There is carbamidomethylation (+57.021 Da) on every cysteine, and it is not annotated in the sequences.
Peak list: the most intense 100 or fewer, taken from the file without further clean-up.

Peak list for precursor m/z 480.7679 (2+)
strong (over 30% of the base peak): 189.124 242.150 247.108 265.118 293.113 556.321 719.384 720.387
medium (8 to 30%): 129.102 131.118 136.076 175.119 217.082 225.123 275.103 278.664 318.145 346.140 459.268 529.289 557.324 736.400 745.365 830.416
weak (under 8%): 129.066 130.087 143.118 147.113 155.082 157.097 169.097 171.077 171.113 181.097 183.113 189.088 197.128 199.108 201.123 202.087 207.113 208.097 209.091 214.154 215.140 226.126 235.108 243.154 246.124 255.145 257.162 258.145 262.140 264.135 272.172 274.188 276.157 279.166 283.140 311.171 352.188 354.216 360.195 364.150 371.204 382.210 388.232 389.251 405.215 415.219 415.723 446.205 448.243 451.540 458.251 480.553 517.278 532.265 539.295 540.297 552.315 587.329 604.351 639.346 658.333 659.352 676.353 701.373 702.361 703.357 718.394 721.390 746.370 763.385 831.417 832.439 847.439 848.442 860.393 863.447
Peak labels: 556.321 (y5) | 719.384 (y6) | 242.150 (b2) | 720.387 (y6 13C) | 557.324 (y5 13C) | 225.123 (b2-NH3) | 136.076 (imm(Y)) | 278.664 (y5 2+) | 175.119 (y1) | 830.416 (y7-NH3) | 459.268 (y4) | 702.361 (y6-NH3) | 539.295 (y5-NH3) | 847.439 (y7) | 283.140 (PAN internal) | 243.154 (b2 13C) | 831.417 (y7-NH3 13C) | 279.166 (y5 2+ 13C) | 848.442 (y7 13C) | 214.154 (a2) | 382.210 (PANV internal) | 405.215 (b3) | 257.162 (y2-NH3) | 371.204 (y3-NH3) | 388.232 (y3) | 274.188 (y2) | 446.205 (YPAN internal) | 721.390 (y6 13C2) | 540.297 (y5-NH3 13C) | 226.126 (b2-NH3 13C) | 360.195 (y6 2+)
Sequence: LQYPANVR
Probability correct: 99%
Formula: C43H69N13O12
Theoretical neutral mass: 959.5189 Da
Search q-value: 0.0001

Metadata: Sample from Moorella thermoacetica ATCC 39073. The sample: strain: ATCC 39073. Enzyme: trypsin. Spectra were recorded on Orbitrap Fusion Lumos using HCD fragmentation.